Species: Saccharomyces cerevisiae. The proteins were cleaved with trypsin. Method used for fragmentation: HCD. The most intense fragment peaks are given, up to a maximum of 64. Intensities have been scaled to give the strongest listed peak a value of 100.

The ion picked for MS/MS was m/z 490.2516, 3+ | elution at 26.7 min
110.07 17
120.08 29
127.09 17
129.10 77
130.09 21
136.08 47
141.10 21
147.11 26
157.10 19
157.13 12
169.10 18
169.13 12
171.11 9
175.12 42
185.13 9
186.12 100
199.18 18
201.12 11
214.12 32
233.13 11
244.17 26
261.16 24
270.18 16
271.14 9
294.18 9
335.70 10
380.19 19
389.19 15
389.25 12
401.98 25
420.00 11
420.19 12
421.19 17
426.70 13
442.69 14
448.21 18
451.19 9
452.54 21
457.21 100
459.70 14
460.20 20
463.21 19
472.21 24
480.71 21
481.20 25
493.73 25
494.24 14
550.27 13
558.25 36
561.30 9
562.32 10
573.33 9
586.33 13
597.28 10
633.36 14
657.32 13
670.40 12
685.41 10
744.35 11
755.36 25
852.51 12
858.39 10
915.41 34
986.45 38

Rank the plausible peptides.
NVGVLAGNSVHMDR, 0.99

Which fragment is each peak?
110.07 (immonium H), 175.12 (y1), 186.12 (a2), 214.12 (b2), 270.18 (internal GVL), 271.14 (b3), 421.19 (y3), 493.73 (y9^2), 550.27 (y10^2), 558.25 (y4), 657.32 (y5), 744.35 (y6), 858.39 (y7), 915.41 (y8), 986.45 (y9)

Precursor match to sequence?
The computed m/z is 490.2490; the error is therefore +5.3 ppm.

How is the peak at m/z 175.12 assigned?
The signal at m/z 175.12 is annotated y1: the last residue (R), charge 1+.

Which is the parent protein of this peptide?
Oligoribonuclease, mitochondrial (REX2, P54964), residues 155 to 168.

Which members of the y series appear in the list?
y1, y3, y4, y5, y6, y7, y8, y9 and y10.